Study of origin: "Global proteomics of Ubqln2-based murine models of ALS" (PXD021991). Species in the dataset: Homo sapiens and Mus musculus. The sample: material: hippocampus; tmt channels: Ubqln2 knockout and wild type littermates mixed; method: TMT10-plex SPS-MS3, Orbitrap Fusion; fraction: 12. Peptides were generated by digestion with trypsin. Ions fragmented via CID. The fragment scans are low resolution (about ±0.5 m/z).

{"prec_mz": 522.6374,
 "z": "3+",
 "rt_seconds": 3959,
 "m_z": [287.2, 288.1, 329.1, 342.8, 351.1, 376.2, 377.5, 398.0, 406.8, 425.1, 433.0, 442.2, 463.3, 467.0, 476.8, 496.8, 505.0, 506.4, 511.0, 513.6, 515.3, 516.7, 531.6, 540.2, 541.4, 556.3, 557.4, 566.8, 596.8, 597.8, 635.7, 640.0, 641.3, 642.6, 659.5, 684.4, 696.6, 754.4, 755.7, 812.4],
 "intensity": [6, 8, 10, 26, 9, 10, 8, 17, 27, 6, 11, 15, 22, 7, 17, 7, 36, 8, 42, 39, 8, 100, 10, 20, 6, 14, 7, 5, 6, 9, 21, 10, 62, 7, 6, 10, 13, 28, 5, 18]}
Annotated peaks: 288.1 y2, 329.1 b1, 377.5 y6++, 406.8 b5++, 425.1 y3, 442.2 b2, 463.3 b6++, 496.8 y8-H2O++, 505.0 b7-H2O++, 513.6 b7++, 516.7 precursor-H2O+++, 540.2 y4, 556.3 b3, 640.0 b9++, 641.3 y5, 684.4 b4, 696.6 b10++, 754.4 y6, 812.4 b5
Best hit: (+229.16)-VLNQQLTN(+0.98)HIR
ID confidence: very strong, 98%
Elemental formula: C65[13C]4H117N20[15N]O20
Calculated mass: 1564.8888 Da
Precursor mass error: +1.0 ppm
Matched intensity: 65%
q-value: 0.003
Observed mass: 1564.890 Da